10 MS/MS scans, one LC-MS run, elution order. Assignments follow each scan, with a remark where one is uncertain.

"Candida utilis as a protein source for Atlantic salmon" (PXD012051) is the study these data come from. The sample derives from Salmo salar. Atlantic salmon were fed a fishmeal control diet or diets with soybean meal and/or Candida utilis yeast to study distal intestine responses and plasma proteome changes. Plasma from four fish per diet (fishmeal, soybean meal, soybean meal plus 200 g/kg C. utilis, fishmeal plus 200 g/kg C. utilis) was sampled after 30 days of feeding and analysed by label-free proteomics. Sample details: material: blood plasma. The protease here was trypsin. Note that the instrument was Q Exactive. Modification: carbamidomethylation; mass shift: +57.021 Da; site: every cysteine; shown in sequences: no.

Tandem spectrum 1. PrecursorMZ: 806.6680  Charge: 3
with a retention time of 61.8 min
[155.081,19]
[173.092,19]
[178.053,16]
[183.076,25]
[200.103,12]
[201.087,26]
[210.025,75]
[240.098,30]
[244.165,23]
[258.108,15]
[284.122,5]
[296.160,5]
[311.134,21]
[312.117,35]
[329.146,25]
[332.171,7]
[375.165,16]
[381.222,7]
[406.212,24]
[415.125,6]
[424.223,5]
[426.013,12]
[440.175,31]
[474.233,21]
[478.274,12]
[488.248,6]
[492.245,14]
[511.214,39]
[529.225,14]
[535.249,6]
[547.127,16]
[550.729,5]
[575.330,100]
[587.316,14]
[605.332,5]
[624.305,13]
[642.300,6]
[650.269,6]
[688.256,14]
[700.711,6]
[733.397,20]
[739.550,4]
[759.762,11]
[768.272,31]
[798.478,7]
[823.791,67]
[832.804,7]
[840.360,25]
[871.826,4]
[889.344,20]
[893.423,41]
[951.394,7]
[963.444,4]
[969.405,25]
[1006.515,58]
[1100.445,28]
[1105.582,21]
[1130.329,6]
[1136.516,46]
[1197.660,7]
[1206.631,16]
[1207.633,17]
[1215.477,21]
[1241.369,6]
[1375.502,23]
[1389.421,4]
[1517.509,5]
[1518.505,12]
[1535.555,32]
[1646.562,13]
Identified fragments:
  406.212 y_3
  535.249 y_4
  840.360 y_7
  969.405 y_8
  1100.445 y_9
  550.729 y_9 2+
  1215.477 y_10
  1375.502 y_11
  688.256 y_11 2+
  1535.555 y_12
  768.272 y_12 2+
  201.087 b_2
  529.225 b_5
  642.300 b_6
  951.394 y_8-H2O
  1517.509 y_12-H2O
  1518.505 y_12-NH3
  759.762 y_12-NH3 2+
  1646.562 y_13-NH3
  823.791 y_13-NH3 2+
  183.076 b_2-H2O
  312.117 b_3-H2O
  440.175 b_4-H2O
  511.214 b_5-H2O
  624.305 b_6-H2O
  173.092 a_2
  200.103 int(QA)
  240.098 int(EQ-H2O)
  258.108 int(EQ)
  311.134 int(AEQ-H2O)
  329.146 int(AEQ)
Interpretation: EAEQALLQCCDMED[Dehydrated]HAECVK
Assignment confidence: 80%

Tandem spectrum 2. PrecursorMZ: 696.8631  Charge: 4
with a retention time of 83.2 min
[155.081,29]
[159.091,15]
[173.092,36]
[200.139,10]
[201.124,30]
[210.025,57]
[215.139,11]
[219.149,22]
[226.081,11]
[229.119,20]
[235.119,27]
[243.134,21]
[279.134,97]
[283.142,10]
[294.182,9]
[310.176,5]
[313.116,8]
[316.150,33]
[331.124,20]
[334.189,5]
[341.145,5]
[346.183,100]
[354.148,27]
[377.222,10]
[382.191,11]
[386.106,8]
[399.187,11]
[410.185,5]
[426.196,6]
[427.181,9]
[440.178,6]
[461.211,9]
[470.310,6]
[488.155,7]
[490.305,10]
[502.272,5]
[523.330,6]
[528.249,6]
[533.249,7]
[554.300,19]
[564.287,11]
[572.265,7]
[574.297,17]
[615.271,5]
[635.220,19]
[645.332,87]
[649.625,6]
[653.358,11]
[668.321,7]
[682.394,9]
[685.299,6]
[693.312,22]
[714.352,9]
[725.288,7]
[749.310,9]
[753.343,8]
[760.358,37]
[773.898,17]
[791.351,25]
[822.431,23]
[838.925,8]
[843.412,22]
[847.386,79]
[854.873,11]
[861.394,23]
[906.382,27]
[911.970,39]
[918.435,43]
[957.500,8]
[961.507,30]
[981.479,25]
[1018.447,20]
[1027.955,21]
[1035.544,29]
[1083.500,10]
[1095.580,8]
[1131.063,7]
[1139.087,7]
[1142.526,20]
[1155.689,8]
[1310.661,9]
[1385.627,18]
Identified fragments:
  377.222 y_3
  490.305 y_4
  1155.689 y_11
  682.394 y_13 2+
  911.970 y_17 2+
  961.507 y_18 2+
  714.352 b_7
  861.394 b_8
  341.145 b_4-NH3
  843.412 b_8-H2O
Interpretation: VGSNENIFVESQDHAGGPLNVKIMVK picked at isotope +2
Assignment confidence: 85%
Share of listed intensity explained: 11%
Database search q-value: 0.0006
Stretches of unproven order: V1-I7, E10-D13, H14-A15, G16-K22, M24-K26

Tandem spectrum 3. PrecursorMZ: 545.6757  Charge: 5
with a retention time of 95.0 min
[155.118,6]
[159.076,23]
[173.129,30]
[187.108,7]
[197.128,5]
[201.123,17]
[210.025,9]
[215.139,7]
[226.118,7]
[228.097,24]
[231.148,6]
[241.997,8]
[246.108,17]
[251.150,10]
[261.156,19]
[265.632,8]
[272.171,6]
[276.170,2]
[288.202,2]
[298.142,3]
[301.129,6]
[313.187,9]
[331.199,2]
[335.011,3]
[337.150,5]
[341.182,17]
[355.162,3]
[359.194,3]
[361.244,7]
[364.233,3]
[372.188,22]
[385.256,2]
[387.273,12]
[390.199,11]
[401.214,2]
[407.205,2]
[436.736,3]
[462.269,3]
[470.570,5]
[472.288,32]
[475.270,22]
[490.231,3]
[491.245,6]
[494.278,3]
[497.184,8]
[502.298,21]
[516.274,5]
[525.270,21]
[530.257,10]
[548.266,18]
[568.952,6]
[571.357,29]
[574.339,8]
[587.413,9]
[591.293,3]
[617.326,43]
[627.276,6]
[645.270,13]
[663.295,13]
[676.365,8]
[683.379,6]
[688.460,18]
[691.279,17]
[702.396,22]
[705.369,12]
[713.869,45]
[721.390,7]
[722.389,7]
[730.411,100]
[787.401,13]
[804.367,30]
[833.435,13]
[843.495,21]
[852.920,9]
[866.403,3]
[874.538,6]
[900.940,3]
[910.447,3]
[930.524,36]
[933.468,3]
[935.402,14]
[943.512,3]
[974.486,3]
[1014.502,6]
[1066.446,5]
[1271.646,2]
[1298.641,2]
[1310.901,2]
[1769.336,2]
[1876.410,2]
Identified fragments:
  261.156 y_2
  390.199 y_3
  491.245 y_4
  548.266 y_5
  663.295 y_6
  276.170 b_2
  462.269 b_4
  676.365 b_6
  933.468 b_8
  713.869 b_12 2+
  787.401 b_13 2+
  525.270 b_13 3+
  852.920 b_14 2+
  568.952 b_14 3+
  372.188 y_3-H2O
  530.257 y_5-H2O
  265.632 y_5-H2O 2+
  272.171 b_5-H2O 2+
  1271.646 b_11-H2O
  900.940 b_15-NH3 2+
Interpretation: KFSVVDQEKIDHFMLELDGTENK picked at isotope +2
Assignment confidence: 99%
Share of listed intensity explained: 22%
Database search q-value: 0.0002
Stretches of unproven order: K1-F2, S3-V4, V5-D6, Q7-E8, K9-H12, L15-L17, N22-K23

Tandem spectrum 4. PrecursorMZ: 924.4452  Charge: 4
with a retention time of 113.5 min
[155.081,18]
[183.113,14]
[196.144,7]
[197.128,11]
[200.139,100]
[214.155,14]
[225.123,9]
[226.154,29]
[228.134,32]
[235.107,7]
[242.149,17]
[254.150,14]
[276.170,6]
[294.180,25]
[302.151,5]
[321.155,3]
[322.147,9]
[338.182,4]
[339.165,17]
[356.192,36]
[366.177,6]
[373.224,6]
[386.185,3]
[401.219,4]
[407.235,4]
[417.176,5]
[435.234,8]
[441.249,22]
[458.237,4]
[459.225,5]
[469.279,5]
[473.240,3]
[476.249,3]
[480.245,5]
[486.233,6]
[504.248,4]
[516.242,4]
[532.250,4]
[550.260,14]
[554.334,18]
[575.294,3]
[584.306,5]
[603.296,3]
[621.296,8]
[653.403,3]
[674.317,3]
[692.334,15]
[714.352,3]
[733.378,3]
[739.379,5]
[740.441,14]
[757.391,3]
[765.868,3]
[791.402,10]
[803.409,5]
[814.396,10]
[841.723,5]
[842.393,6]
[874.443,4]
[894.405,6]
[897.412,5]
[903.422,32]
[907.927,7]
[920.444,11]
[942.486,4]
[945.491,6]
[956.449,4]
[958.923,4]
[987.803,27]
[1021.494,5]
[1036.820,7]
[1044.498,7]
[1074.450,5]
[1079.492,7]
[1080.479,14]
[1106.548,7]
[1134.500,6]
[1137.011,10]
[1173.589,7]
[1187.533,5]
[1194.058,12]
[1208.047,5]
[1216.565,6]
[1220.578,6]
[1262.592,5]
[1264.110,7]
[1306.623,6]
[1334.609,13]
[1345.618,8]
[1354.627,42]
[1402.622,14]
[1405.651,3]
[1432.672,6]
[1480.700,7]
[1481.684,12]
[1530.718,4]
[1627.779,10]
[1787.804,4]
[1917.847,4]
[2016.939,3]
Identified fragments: none
Interpretation: unassigned

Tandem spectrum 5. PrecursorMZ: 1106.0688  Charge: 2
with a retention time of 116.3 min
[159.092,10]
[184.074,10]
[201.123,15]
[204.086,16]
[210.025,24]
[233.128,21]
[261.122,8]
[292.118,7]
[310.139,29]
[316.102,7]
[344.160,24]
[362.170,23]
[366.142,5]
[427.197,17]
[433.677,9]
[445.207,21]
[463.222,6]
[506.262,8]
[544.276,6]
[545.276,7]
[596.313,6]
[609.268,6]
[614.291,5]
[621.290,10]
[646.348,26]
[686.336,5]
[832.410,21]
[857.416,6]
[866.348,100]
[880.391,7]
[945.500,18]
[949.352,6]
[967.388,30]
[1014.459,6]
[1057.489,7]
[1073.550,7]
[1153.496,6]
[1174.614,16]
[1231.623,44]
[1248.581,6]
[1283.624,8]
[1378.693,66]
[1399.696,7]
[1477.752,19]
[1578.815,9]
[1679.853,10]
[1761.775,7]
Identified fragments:
  646.348 y_6
  832.410 y_8
  945.500 y_9
  1073.550 y_10
  1174.614 y_11
  1231.623 y_12
  1378.693 y_13
  1477.752 y_14
  1578.815 y_15
  1679.853 y_16
  201.123 b_2
  344.160 int(PYT-H2O)
  362.170 int(PYT)
Interpretation: SLAPYTTVFGTQLADAT[Formyl]ATVR
Assignment confidence: 45%
Other possibilities: SLAPYTTVFGTQLADATAT[Formyl]VR, 40%
The doubt is over which residue is modified.

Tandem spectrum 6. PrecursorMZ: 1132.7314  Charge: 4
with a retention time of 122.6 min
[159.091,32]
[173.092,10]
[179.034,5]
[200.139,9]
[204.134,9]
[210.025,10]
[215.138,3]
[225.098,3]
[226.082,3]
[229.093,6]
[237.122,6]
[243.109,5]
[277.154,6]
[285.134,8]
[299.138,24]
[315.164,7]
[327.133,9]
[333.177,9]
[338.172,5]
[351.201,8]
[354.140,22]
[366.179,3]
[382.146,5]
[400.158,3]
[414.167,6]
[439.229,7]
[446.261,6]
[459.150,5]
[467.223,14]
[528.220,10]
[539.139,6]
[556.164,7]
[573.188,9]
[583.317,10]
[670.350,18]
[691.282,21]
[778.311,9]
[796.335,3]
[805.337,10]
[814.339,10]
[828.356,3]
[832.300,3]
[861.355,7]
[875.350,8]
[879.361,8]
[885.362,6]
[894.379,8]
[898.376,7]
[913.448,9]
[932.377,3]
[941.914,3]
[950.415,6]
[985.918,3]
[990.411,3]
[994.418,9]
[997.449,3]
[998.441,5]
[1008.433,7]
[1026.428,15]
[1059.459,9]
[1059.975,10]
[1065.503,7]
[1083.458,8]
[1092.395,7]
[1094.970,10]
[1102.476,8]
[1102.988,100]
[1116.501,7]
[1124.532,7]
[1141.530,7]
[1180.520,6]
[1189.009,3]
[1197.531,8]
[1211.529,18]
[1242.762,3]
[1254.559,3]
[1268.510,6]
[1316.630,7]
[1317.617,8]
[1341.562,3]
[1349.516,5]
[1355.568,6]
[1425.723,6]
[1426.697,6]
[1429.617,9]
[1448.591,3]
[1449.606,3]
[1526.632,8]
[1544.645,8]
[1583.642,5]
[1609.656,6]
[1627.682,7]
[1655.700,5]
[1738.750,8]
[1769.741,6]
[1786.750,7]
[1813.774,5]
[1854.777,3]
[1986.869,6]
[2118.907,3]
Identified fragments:
  204.134 y_2
  333.177 y_3
  446.261 y_4
  583.317 y_5
  670.350 y_6
  913.448 y_8
  1141.530 y_10
  1429.617 y_12
  1544.645 y_13
  1786.750 y_15
  950.415 y_16 2+
  1986.869 y_17
  1059.459 y_18 2+
  1197.531 y_20 2+
  327.133 b_2
  414.167 b_3
  875.350 b_7
  932.377 b_8
  1092.395 b_9
  1349.516 b_11
  1448.591 b_12
  315.164 y_3-H2O
  1124.532 y_10-NH3
  1526.632 y_13-H2O
  1655.700 y_14-NH3
  828.356 y_14-NH3 2+
  1769.741 y_15-NH3
  885.362 y_15-NH3 2+
  941.914 y_16-NH3 2+
  1189.009 y_20-NH3 2+
  299.138 a_2
  459.150 int(NNDD)
  467.223 int(SHIE)
  159.091 immonium W
  1449.606 b_12 isotope
Interpretation: YYSCGPFGCWAVNNNDDIYLMSLNQDCQNNGWSHIEGK picked at isotope +1
Assignment confidence: 75%

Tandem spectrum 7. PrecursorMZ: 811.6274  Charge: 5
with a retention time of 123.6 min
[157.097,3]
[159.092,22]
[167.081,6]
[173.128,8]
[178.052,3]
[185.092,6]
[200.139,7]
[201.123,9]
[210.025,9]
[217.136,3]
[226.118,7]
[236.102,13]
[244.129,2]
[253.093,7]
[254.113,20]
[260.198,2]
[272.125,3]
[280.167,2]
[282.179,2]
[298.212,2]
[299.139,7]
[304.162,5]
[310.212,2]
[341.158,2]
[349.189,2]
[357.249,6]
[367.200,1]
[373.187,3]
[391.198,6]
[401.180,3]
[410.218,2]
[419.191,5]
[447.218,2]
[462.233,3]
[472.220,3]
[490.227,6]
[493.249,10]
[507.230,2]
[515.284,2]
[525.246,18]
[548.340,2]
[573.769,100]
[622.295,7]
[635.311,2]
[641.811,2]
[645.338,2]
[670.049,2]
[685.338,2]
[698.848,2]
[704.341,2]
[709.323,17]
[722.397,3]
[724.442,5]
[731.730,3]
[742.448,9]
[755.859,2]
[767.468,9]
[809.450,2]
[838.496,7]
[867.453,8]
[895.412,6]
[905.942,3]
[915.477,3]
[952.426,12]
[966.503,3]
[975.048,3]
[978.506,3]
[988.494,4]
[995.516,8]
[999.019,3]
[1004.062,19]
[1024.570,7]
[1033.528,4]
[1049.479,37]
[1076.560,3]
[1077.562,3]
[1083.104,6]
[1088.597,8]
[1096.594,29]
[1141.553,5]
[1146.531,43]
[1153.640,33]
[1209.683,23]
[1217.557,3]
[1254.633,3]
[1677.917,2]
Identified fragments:
  493.249 y_4
  622.295 y_5
  709.323 y_6
  895.412 y_7
  952.426 y_8
  1049.479 y_9
  525.246 y_9 2+
  1146.531 y_10
  573.769 y_10 2+
  1217.557 y_11
  515.284 b_5
  742.448 b_7
  975.048 b_18 2+
  1096.594 b_20 2+
  1209.683 b_22 2+
  724.442 b_7-H2O
  157.097 int(GV)
  167.081 int(PS-H2O)
  173.128 int(VT-CO)
  185.092 int(PS)
  200.139 int(KA)
  201.123 int(VT)
  254.113 int(PSS-H2O)
  272.125 int(PSS)
  310.212 int(PVL)
  341.158 int(PGW)
  419.191 int(PSSF)
  490.227 int(PSSFA)
  159.092 immonium W
Interpretation: SKAVEKVPVLLGVTNHEFGWILPSSFAPPGWSEGFNR picked at isotope +1
Assignment confidence: 90%
Share of listed intensity explained: 61%
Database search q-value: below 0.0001
Stretches of unproven order: S1-E5, K6-V7, P8-F18, G19-W20, P23-F26, G34-R37

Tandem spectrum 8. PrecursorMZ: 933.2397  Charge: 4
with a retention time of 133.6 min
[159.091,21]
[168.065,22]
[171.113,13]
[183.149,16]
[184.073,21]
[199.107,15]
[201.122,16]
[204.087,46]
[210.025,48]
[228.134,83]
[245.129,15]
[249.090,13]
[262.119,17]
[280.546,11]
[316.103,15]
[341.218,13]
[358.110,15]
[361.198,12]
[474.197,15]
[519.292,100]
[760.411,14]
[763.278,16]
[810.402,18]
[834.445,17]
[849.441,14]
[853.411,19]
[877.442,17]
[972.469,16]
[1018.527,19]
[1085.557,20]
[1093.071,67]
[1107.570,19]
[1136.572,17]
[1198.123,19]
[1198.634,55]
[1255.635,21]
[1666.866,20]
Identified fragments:
  519.292 y_5
  1093.071 y_19 2+
  228.134 b_2
  341.218 b_3
  1666.866 y_15-NH3
Interpretation: LNLENFEITM[Oxidation]LPIPEFKFPQVHSEVQIPAFGK picked at isotope +1
Assignment confidence: 50%
Other possibilities: LNLEN[Deamidated]FEITM[Oxidation]LPIPEFKFPQVHSEVQIPAFGK, 5%
Either deamidation, or the instrument picked a heavier isotope.

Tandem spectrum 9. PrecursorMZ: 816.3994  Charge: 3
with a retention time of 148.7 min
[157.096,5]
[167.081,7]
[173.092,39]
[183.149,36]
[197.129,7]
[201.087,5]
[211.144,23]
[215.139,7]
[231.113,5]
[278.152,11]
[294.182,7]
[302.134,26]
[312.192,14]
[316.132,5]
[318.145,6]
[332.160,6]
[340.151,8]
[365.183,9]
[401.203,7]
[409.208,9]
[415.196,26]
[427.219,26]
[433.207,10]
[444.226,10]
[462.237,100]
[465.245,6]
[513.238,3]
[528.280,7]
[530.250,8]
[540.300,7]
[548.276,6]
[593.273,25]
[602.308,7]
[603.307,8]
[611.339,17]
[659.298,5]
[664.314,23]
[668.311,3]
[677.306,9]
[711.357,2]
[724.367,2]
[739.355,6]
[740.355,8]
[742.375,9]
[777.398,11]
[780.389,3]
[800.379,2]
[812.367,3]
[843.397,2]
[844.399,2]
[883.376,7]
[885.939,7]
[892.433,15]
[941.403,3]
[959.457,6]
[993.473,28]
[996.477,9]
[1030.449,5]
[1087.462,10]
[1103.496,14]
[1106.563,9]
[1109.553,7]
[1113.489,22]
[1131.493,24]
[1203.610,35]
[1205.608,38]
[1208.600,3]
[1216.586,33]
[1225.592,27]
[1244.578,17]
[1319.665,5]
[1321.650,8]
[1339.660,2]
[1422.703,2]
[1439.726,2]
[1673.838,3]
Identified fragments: none
Interpretation: no confident match

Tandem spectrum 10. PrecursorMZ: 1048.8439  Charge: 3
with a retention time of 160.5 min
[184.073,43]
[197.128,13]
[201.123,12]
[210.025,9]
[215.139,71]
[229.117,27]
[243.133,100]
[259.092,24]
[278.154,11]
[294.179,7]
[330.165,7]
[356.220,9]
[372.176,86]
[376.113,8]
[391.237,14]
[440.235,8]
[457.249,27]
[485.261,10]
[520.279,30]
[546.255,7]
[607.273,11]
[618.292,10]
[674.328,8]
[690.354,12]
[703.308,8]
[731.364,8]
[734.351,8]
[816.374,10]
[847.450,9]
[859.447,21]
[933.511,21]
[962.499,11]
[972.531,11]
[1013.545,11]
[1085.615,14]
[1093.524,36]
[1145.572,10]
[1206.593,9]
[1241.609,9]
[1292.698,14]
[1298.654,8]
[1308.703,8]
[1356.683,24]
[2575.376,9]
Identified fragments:
  278.154 y_2
  391.237 y_3
  520.279 y_4
  847.450 y_7
  1093.524 y_9
  243.133 b_2
  372.176 b_3
  485.261 b_4
  215.139 a_2
  201.123 int(LS)
  229.117 int(EV)
  259.092 int(EE)
  356.220 int(EIL)
  376.113 int(MDE)
Interpretation: IEEILSNYEVEKM[Oxidation]VEN[Deamidated]IMDEVVEIMK picked at isotope +1
Assignment confidence: 30%
Other possibilities: IEEILSN[Deamidated]YEVEKM[Oxidation]VENIMDEVVEIMK picked at isotope +1, 30%; IEEILSNYEVEKM[Oxidation]VENIMDEVVEIMK picked at isotope +2, 30%
Either deamidation, or the instrument picked a heavier isotope.
From protein: Apolipoprotein B-100 (LOC106571178, A0A1S3M854)
Position in protein: 2146-2171